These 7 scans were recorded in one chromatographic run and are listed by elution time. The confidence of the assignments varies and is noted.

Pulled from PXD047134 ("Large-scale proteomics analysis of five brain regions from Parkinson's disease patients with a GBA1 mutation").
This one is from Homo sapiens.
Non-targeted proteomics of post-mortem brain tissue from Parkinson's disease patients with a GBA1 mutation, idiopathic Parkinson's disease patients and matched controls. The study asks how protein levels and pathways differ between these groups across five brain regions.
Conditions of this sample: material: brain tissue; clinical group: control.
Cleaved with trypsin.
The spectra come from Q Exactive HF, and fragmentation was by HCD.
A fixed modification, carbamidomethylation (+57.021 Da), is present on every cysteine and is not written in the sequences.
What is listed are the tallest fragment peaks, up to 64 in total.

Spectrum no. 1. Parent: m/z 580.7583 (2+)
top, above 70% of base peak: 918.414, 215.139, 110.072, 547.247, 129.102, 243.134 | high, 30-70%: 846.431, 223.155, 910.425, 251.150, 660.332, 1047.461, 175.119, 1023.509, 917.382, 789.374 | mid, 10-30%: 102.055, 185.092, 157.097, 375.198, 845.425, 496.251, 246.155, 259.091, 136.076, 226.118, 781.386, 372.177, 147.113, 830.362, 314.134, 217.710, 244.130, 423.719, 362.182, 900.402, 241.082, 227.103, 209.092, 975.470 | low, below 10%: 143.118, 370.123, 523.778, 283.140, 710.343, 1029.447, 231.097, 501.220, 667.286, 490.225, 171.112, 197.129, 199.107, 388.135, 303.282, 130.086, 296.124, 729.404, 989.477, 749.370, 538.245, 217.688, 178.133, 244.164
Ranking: {"DKSYETMMR": "probable"}
Peak identities:
175.119 y1
538.245 y4
667.286 y5
830.362 y6
917.382 y7
244.130 b2
226.118 b2-H2O
227.103 b2-NH3
314.134 b3-NH3
102.055 Imm-E
136.076 Imm-Y
Probably mixed in: IEEELGDEAR (2+, m/z 580.78): b2 243.134, y2 246.155, b3 372.177, y3 375.198, y4 490.225, b4 501.220, y5 547.247, y6 660.332, y7 789.374, y8 918.414, y9 1047.461

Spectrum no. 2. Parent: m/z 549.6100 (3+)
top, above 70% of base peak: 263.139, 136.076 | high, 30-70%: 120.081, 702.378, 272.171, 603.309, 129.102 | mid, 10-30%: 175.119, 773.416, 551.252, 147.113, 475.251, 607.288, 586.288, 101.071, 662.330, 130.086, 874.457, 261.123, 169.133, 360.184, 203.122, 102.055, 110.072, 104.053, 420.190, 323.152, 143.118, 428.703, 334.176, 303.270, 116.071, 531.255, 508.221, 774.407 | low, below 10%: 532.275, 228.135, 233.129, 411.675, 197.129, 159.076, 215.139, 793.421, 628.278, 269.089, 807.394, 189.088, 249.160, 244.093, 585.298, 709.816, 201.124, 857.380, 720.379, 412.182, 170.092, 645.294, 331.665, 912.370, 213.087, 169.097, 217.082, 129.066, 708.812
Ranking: {"YPVGNNQTAVQDNVK": "confident"}
Peak identities:
147.113 y1
475.251 y4
603.309 y5
702.378 y6
773.416 y7
874.457 y8
261.123 b2
531.255 b5
645.294 b6
129.102 y1-H2O
130.086 y1-NH3
585.298 y5-H2O
586.288 y5-NH3
607.288 y11-NH3^2+
628.278 b6-NH3
857.380 b8-NH3
233.129 a2
101.071 Imm-Q
136.076 Imm-Y

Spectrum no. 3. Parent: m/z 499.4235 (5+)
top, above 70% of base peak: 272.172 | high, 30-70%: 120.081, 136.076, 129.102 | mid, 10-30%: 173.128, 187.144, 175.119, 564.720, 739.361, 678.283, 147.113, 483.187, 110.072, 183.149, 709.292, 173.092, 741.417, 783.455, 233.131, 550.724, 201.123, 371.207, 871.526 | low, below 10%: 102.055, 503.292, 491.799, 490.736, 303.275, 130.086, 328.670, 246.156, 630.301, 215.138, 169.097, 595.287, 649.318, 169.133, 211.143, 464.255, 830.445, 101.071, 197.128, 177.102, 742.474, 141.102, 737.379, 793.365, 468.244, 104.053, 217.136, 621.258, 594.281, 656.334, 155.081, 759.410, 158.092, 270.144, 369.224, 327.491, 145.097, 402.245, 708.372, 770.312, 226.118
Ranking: {"AENSHSHSDYINASPIMDHDPR": "probable"}
Peak identities:
175.119 y1
272.172 y2
490.736 y8^2+
327.491 y8^3+
483.187 b9^2+
564.720 b10^2+
621.258 b11^2+
678.283 b12^2+
158.092 y1-NH3
173.092 a2
709.292 internal PIMDHD
102.055 Imm-E
104.053 Imm-M
110.072 Imm-H
136.076 Imm-Y

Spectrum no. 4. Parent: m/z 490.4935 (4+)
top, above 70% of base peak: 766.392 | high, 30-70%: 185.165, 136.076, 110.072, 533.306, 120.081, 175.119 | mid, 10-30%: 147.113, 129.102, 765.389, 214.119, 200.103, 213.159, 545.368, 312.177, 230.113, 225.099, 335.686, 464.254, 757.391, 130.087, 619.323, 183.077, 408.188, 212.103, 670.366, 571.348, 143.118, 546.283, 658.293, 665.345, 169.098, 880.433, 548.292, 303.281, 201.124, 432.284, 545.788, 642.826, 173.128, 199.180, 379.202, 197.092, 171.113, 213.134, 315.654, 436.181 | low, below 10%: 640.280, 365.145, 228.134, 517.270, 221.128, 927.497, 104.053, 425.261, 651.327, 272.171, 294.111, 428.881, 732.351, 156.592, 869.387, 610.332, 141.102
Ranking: {"AQSHSFPNYGLSHGLTSR": "probable"}
Peak identities:
175.119 y1
533.306 y5
670.366 y6
335.686 y6^2+
757.391 y7
379.202 y7^2+
927.497 y9
464.254 y9^2+
545.788 y10^2+
651.327 y12^2+
880.433 y16^2+
200.103 b2
658.293 b6
869.387 b8
642.826 y12-NH3^2+
183.077 b2-NH3
640.280 b6-H2O
110.072 Imm-H
120.081 Imm-F
136.076 Imm-Y

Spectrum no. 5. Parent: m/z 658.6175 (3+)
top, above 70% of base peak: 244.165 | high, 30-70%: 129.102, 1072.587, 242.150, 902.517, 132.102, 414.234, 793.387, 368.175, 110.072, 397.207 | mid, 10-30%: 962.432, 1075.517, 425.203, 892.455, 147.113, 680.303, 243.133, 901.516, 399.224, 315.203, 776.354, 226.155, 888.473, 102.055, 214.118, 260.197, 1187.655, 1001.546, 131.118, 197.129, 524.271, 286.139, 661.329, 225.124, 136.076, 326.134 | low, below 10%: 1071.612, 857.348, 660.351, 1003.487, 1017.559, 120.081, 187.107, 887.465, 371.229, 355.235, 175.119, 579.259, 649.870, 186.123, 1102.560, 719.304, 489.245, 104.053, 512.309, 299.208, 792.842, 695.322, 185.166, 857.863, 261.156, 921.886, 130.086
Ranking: {"VMHPETMNTSGHDFEEL": "probable"}
Peak identities:
132.102 y1
368.175 b3
695.322 b6
719.304 b13^2+
792.842 b14^2+
857.348 b15^2+
921.886 b16^2+
243.133 y2-H2O
102.055 Imm-E
104.053 Imm-M
110.072 Imm-H
120.081 Imm-F

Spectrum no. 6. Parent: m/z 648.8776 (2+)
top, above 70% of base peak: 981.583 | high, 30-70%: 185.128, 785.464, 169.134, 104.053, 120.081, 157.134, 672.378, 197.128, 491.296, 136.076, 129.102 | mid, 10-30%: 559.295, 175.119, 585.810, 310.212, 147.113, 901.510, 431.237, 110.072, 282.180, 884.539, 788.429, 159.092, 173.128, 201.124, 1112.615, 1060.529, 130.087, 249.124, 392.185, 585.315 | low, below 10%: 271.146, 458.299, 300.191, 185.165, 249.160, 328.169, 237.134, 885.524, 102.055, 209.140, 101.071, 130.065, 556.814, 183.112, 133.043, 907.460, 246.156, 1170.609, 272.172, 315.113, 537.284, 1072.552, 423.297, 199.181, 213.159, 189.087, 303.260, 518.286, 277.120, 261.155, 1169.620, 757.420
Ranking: {"ALMPVLLQGQAR": "confident"}
Peak identities:
175.119 y1
246.156 y2
431.237 y4
559.295 y5
672.378 y6
785.464 y7
884.539 y8
981.583 y9
491.296 y9^2+
1112.615 y10
556.814 y10^2+
185.128 b2
157.134 a2
169.134 internal PV-CO
185.165 internal VL-CO
197.128 internal PV
213.159 internal VL
310.212 internal PVL
328.169 internal MPV
423.297 internal PVLL
101.071 Imm-Q
104.053 Imm-M

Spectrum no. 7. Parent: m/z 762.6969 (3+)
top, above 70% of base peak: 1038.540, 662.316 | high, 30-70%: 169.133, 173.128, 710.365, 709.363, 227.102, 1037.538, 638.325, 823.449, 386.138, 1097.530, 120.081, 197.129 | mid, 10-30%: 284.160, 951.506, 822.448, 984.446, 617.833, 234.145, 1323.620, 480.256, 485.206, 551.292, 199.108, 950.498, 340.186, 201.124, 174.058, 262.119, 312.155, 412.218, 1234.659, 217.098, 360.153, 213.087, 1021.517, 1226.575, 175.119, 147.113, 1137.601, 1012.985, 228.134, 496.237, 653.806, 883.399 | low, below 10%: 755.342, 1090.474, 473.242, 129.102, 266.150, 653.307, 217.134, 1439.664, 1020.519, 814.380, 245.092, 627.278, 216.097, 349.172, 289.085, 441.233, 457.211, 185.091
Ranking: {"FNPFDLISDSEASQEETTKK": "possible"}
Peak identities:
147.113 y1
1021.517 y9
1012.985 y18^2+
262.119 b2
129.102 y1-H2O
245.092 b2-NH3
120.081 Imm-F